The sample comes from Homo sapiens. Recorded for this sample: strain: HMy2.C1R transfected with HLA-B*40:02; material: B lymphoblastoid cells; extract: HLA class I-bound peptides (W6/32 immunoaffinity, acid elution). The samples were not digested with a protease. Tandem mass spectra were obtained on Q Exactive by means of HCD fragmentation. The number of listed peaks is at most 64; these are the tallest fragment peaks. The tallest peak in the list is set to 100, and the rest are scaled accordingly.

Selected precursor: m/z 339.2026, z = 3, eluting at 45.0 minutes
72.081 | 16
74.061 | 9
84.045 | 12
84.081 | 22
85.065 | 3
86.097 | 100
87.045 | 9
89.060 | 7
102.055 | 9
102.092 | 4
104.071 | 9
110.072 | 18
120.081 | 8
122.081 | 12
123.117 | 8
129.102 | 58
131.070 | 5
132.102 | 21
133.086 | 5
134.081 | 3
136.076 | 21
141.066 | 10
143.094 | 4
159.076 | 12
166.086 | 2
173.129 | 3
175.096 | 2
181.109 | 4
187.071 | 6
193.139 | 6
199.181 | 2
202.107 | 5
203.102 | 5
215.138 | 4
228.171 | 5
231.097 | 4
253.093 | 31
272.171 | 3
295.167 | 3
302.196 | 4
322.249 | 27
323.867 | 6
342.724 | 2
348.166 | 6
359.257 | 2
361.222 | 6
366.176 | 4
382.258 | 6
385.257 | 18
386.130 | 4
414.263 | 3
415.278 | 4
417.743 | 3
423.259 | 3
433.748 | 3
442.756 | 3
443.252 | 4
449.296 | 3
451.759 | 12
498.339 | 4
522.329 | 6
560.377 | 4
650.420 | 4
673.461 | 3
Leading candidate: HDLKVKYL
Probability correct: 99%
Monoisotopic mass: 1014.5862 Da
Intensity explained: 45%
Protein's organism: Homo sapiens
Precursor neutral mass: 1014.586 Da
Order not fixed by the main ion series: H1-D2
Marked peaks:
* 72.081 = imm V
* 84.081 = imm K-NH3
* 86.097 = imm L/I
* 110.072 = imm H
* 132.102 = y1
* 136.076 = imm Y
* 228.171 = int KV
* 253.093 = b2
* 295.167 = y2
* 348.166 = b3-H2O
* 361.222 = b6++
* 366.176 = b3
* 382.258 = y6++
* 423.259 = y3
* 433.748 = b7-H2O++
* 442.756 = b7++
* 522.329 = y4
* 650.420 = y5